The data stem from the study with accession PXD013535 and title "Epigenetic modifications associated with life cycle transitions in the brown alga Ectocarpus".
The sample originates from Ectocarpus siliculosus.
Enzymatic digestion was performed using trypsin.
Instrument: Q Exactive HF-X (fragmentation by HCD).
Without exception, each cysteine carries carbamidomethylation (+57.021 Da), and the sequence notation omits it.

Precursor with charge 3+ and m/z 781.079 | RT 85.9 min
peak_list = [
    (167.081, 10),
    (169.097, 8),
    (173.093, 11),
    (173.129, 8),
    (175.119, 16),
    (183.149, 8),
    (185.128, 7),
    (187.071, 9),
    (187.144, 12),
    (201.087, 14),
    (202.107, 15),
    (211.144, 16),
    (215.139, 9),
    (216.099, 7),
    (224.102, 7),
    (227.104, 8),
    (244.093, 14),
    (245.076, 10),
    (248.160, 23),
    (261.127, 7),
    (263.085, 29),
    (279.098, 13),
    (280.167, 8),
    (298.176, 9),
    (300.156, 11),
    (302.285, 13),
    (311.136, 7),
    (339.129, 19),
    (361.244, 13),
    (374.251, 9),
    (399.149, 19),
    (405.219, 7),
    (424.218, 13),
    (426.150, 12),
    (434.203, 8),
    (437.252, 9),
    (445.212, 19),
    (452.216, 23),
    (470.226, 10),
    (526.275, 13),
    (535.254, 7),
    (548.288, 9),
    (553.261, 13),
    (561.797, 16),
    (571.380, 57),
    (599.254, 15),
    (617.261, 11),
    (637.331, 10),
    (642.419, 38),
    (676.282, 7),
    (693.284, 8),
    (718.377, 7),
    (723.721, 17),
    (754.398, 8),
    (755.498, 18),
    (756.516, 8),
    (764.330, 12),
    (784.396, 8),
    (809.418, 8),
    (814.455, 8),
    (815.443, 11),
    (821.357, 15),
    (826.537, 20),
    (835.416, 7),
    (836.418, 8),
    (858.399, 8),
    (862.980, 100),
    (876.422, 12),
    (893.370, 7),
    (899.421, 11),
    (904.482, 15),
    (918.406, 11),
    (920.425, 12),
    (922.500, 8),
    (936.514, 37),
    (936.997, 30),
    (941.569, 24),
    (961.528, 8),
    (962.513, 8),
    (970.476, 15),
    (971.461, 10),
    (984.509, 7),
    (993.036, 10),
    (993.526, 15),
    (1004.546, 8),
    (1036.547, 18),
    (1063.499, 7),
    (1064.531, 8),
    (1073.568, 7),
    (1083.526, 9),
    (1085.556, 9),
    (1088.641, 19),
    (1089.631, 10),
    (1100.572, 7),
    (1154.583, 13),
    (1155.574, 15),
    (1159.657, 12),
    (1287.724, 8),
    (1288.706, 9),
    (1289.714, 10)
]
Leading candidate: N(deam)GPSLM(ox)PGGPKEAFDALAPIITK
ID confidence: very high
Modified residues: deamidation on N1 and oxidation on M6
Formula: C105H169N25O33S
Share of listed intensity explained: 43%
Bonds covered: 16 of 22
Measured neutral mass: 2340.215 Da
Assignments:
248.160	y2
361.244	y3
571.380	y5
642.419	y6
755.498	y7
826.537	y8
941.569	y9
1088.641	y10
1159.657	y11
1288.706	y12
814.455	y16++
862.980	y17++
936.514	y18++
993.036	y19++
1036.547	y20++
723.721	y21+++
470.226	b5
617.261	b6
339.129	b4-H2O
452.216	b5-H2O
553.261	b6-CH4SO
599.254	b6-H2O
280.167	int PSL-H2O
298.176	int PSL
300.156	int DAL
437.252	int PGGPK
445.212	int PSLM(ox)
1289.714	y12 isotope